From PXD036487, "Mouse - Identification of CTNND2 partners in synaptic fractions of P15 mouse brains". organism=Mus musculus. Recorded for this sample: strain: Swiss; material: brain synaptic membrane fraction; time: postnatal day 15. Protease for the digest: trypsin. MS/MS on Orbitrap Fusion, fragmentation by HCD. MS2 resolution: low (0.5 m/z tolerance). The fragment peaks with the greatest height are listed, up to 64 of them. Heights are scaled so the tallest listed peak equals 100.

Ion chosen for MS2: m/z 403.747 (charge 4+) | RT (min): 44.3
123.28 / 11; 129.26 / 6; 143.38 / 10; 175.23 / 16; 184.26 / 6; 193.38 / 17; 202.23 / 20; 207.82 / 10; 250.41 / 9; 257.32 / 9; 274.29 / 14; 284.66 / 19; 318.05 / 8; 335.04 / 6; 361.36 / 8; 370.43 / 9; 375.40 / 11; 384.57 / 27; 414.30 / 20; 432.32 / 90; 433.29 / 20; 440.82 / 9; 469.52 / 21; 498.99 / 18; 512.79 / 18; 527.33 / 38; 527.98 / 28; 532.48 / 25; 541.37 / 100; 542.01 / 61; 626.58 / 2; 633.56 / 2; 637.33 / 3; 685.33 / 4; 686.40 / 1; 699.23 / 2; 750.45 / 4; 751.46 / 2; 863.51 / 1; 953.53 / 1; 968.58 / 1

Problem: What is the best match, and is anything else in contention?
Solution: RDRLLLLGSGVGTVR (very strong)

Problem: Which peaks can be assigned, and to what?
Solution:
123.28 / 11 [unknown]; 129.26 / 6 [a1]; 143.38 / 10 [unknown]; 175.23 / 16 [y1]; 184.26 / 6 [unknown]; 193.38 / 17 [unknown]; 202.23 / 20 [unknown]; 207.82 / 10 [unknown]; 250.41 / 9 [unknown]; 257.32 / 9 [y2-NH3 or y5-H2O++]; 274.29 / 14 [y2]; 284.66 / 19 [unknown]; 318.05 / 8 [unknown]; 335.04 / 6 [unknown]; 361.36 / 8 [b10+++]; 370.43 / 9 [unknown]; 375.40 / 11 [y3]; 384.57 / 27 [b6++]; 414.30 / 20 [y4-H2O or y9-H2O++]; 432.32 / 90 [y4]; 433.29 / 20 [y4 iso1]; 440.82 / 9 [b7++]; 469.52 / 21 [b8++]; 498.99 / 18 [unknown]; 512.79 / 18 [b9++]; 527.33 / 38 [y11-H2O++]; 527.98 / 28 [unknown]; 532.48 / 25 [b10-H2O++]; 541.37 / 100 [b4 or b10++]; 542.01 / 61 [unknown]; 626.58 / 2 [unknown]; 633.56 / 2 [unknown]; 637.33 / 3 [b5-NH3]; 685.33 / 4 [unknown]; 686.40 / 1 [unknown]; 699.23 / 2 [unknown]; 750.45 / 4 [b6-NH3]; 751.46 / 2 [unknown]; 863.51 / 1 [unknown]; 953.53 / 1 [unknown]; 968.58 / 1 [unknown]